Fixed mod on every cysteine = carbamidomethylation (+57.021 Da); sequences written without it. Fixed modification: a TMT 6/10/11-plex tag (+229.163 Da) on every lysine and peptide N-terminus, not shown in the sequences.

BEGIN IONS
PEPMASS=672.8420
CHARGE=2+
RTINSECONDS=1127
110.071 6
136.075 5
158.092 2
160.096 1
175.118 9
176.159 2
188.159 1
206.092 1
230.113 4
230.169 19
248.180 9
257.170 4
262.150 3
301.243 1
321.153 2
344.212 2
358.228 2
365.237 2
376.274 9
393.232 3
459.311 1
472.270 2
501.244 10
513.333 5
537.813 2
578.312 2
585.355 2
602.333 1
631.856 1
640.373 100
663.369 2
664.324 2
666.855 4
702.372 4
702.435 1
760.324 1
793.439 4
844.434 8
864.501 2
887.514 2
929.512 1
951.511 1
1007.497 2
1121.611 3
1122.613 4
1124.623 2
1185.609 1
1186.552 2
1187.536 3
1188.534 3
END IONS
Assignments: 136.075: imm(Y), 158.092: y1-NH3, 175.118: y1, 230.169: intact tag, 321.153: y2-NH3, 344.212: b1, 472.270: b2, 501.244: y3, 585.355: b3, 664.324: precursor-NH3 2+, 760.324: y6, 844.434: b6, 1007.497: b7
Sequence: NQLSGDYYR, firm
Modifications: only the fixed ones | Elemental formula: C56[13C]4H90N15[15N]O19 | Theoretical neutral mass: 1343.6673 Da | Backbone bonds with an ion: 6 of 8 | Stretches of unproven order: S4-D6

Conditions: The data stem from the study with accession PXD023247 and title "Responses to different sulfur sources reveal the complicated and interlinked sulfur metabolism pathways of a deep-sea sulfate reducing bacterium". The material is from Oceanidesulfovibrio marinus. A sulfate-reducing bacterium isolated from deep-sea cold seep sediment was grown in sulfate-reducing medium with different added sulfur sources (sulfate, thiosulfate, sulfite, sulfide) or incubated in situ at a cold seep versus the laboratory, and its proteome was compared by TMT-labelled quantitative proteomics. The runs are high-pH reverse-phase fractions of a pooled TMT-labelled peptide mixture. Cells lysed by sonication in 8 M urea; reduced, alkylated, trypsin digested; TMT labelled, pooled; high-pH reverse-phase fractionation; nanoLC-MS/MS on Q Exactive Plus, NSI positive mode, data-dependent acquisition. The peptides result from digestion with trypsin. Spectra were acquired by HCD fragmentation; the instrument was Q Exactive Plus.